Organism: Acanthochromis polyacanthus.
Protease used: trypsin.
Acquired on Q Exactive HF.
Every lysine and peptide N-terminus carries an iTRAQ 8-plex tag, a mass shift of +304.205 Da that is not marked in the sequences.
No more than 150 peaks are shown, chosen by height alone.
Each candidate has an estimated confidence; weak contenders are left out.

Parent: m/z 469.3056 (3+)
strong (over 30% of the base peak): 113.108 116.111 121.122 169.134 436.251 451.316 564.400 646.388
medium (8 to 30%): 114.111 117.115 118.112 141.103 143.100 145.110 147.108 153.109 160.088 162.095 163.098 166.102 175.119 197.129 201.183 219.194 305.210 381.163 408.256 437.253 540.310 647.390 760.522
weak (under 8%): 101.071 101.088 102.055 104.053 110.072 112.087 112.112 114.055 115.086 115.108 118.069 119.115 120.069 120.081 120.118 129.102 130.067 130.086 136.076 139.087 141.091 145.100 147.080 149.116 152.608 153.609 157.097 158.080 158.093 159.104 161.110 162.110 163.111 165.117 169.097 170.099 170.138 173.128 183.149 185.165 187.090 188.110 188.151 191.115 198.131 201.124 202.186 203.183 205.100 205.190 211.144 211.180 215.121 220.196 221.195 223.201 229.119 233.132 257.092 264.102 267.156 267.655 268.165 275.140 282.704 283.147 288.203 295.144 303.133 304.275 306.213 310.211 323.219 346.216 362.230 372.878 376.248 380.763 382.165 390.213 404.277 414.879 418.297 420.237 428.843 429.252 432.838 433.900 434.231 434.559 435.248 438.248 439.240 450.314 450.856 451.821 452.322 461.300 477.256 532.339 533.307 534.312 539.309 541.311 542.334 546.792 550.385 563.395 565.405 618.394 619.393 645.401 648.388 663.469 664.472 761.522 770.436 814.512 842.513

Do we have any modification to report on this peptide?
None to report.

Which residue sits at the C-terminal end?
K = lysine.

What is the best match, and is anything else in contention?
MPLPVIK
Match confidence: confident

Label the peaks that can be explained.
436.251 [b1], 451.316 [y1], 116.111 [tag reporter], 113.108 [tag reporter], 121.122 [tag reporter], 564.400 [y2], 646.388 [b3], 305.210 [whole tag], 117.115 [tag reporter], 118.112 [tag reporter], 437.253 [b1 M+1], 760.522 [y4], 114.111 [tag reporter], 408.256 [a1], 647.390 [b3 M+1], 565.405 [y2 M+1], 618.394 [a3], 663.469 [y3], 115.108 [tag reporter], 452.322 [y1 M+1], 119.115 [tag reporter], 533.307 [b2], 104.053 [imm(M)], 761.522 [y4 M+1], 380.763 [y4++], 664.472 [y3 M+1], 648.388 [b3 M+2], 842.513 [b5], 310.211 [int(LPV)], 120.118 [tag reporter], 814.512 [a5], 619.393 [a3 M+1], 306.213 [whole tag M+1], 282.704 [y2++], 534.312 [b2 M+1]

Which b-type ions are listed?
b1, b2, b3 and b5.